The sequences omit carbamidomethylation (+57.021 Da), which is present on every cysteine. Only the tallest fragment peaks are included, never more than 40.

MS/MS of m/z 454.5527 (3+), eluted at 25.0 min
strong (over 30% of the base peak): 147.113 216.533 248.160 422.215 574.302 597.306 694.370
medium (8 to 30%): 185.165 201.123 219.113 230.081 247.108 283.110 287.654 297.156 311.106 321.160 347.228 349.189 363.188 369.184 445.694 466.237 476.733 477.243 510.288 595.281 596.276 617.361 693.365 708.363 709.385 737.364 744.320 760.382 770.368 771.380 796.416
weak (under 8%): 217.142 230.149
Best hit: EYVESLHQNSR - weak
Peak assignments:
| m/z | ion |
|---|---|
| 321.16 | y5(2+) |
| 369.18 | y6-NH3(2+) |
| 476.73 | y8-H2O(2+) |
| 737.36 | y6-NH3 |

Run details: Taxon: Bos taurus. Conditions of this sample: material: hypothalamic arcuate nucleus. Digested with trypsin. Acquired on Q Exactive HF with HCD.